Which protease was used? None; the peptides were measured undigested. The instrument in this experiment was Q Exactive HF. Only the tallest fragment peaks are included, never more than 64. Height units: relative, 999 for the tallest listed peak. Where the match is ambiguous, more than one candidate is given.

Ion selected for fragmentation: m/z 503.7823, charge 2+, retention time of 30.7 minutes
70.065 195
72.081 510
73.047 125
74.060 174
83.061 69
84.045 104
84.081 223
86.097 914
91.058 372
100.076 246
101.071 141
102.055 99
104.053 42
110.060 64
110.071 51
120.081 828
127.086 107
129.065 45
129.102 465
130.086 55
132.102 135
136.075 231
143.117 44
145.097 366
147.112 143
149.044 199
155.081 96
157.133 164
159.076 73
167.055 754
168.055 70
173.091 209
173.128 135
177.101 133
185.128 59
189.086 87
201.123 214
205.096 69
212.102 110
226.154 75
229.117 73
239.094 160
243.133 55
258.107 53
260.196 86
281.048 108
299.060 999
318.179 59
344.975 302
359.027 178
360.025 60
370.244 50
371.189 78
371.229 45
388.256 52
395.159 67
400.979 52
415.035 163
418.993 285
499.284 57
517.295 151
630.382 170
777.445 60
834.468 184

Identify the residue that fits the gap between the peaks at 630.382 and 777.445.
The gap is 147.063, which matches phenylalanine (F), residue mass 147.068.

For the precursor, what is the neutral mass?
By the relation M = (m/z − 1.00728) × 2, M is 1005.550 Da.

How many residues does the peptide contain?
Peptide length = 9 residues.

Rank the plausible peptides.
ATGFLEQLK
How sure: confident
Close rivals: n/a

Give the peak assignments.
74.060,imm T
84.045,imm E-H2O
84.081,imm K-NH3
86.097,imm L/I
101.071,imm Q
102.055,imm E
120.081,imm F
129.102,y1-H2O
130.086,y1-NH3
145.097,a2
147.112,y1
155.081,b2-H2O
173.091,b2
212.102,b3-H2O
260.196,y2
318.179,internal-GFL
370.244,y3-H2O
371.189,internal-LEQ
371.229,y3-NH3
388.256,y3
499.284,y4-H2O
517.295,y4
630.382,y5
777.445,y6
834.468,y7

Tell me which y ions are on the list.
y1, y2, y3, y4, y5, y6 and y7.